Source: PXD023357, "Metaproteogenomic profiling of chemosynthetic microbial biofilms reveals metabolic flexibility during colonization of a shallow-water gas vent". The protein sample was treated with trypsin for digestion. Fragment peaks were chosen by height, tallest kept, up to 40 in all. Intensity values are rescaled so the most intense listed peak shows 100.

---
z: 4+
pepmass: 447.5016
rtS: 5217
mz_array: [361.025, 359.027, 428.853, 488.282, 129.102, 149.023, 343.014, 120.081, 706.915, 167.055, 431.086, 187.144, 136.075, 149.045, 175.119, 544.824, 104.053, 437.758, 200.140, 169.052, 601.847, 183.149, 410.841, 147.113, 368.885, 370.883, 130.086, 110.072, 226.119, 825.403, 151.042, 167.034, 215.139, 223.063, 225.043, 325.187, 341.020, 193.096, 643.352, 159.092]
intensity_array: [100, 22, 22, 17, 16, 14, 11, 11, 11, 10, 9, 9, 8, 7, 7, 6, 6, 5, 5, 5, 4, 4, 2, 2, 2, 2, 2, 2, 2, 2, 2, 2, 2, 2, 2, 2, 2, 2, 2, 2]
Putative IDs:
  MDKPLNITTIETVRR	90%
Chemical formula: C76H135N23O24S
Theoretical neutral mass: 1785.9771 Da
Explained intensity: 17%
Backbone bonds with an ion: 6 of 14
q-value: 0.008
Precursor neutral mass: 1785.977 Da
Fragment assignments:
175.119 → y1
437.758 → y7^2
488.282 → y8^2
544.824 → y9^2
601.847 → y10^2
706.915 → y12^2
643.352 → y5-NH3
104.053 → immonium M